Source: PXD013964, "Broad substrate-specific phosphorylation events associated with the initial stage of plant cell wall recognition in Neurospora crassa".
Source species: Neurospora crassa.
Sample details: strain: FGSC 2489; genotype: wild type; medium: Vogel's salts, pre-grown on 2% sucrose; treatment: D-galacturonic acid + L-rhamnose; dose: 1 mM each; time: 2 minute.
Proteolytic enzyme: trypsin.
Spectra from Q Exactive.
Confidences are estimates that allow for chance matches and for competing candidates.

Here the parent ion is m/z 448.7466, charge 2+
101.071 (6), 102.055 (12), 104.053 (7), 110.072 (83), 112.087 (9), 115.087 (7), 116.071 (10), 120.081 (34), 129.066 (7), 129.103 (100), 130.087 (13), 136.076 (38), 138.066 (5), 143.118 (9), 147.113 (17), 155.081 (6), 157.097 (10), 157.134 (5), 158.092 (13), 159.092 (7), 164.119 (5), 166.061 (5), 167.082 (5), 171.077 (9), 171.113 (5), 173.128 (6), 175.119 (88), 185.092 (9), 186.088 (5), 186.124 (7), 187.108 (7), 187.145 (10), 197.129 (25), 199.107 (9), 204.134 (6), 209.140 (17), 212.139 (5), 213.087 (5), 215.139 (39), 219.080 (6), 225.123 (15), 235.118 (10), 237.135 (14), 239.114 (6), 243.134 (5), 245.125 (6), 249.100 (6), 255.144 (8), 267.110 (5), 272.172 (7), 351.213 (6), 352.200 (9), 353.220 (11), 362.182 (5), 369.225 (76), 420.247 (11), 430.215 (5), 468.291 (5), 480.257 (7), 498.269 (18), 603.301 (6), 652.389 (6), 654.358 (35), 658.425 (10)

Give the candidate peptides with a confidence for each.
ELGVEPPR
Reliability: almost certain
Alternative assignments: none

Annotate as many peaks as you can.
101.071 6 ?
102.055 12 a1
104.053 7 ?
110.072 83 ?
112.087 9 immonium R-NH3
115.087 7 ?
116.071 10 ?
120.081 34 ?
129.066 7 ?
129.103 100 ?
130.087 13 ?
136.076 38 ?
138.066 5 ?
143.118 9 ?
147.113 17 ?
155.081 6 ?
157.097 10 ?
157.134 5 ?
158.092 13 y1-NH3
159.092 7 ?
164.119 5 ?
166.061 5 ?
167.082 5 ?
171.077 9 ?
171.113 5 ?
173.128 6 ?
175.119 88 y1
185.092 9 ?
186.088 5 ?
186.124 7 ?
187.108 7 ?
187.145 10 ?
197.129 25 ?
199.107 9 ?
204.134 6 ?
209.140 17 ?
212.139 5 ?
213.087 5 ?
215.139 39 a2
219.080 6 ?
225.123 15 b2-H2O
235.118 10 ?
237.135 14 ?
239.114 6 ?
243.134 5 b2
245.125 6 ?
249.100 6 ?
255.144 8 y2-NH3
267.110 5 ?
272.172 7 y2
351.213 6 y3-H2O
352.200 9 y3-NH3
353.220 11 ?
362.182 5 ?
369.225 76 y3
420.247 11 ?
430.215 5 ?
468.291 5 ?
480.257 7 y4-H2O
498.269 18 y4
603.301 6 ?
652.389 6 ?
654.358 35 y6
658.425 10 ?

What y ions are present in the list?
y1, y2, y3, y4 and y6.

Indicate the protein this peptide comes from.
Small ribosomal subunit protein mS41 (fyv4, Q1K6Q3), residues 90 to 97.

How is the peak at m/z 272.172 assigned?
The peak at m/z 272.172 is assigned to y2, which represents the last 2 residues (PR), charge 1+.

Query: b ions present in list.
b2.